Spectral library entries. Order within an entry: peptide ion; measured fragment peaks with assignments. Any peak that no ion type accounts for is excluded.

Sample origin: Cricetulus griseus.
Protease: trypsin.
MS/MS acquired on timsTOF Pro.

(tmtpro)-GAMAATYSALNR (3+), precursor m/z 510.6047
136.076; 100 = immonium Y | 272.146; 4 = y5-NH3 2+ | 362.235; 8 = b1 | 404.196; 3 = y7-NH3 2+ | 405.276; 8 = a2
433.271; 24 = b2 | 473.278; 3 = y4 | 536.317; 9 = a3 | 560.313; 21 = y5 | 564.309; 32 = b3
607.354; 4 = a4 | 635.349; 23 = b4 | 705.368; 2 = y6-H2O | 706.378; 7 = b5 | 723.377; 11 = y6
824.423; 5 = y7 | 877.451; 2 = y8-H2O | 895.454; 4 = y8
Confidence in the match: secure

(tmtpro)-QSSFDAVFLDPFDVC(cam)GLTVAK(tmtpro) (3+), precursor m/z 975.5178
120.082; 100 = immonium F | 218.060; 5 = internal-C(cam)G | 360.156; 24 = internal-DPF | 433.272; 5 = b1 | 451.319; 21 = y1
459.226; 7 = internal-PFDV | 475.183; 7 = internal-DPFD | 522.355; 86 = y2 | 607.333; 9 = b3 | 619.253; 7 = internal-PFDVC(cam)
621.423; 35 = y3 | 722.469; 64 = y4 | 754.403; 9 = b4 | 835.554; 10 = y5 | 869.430; 46 = b5
892.579; 36 = y6 | 940.467; 81 = b6 | 1011.547; 5 = a7 | 1039.538; 68 = b7 | 1052.609; 42 = y7
1186.603; 38 = b8 | 1299.687; 27 = b9 | 1414.718; 29 = b10 | 1510.826; 40 = y11 | 1625.842; 6 = y12
Confidence in the match: secure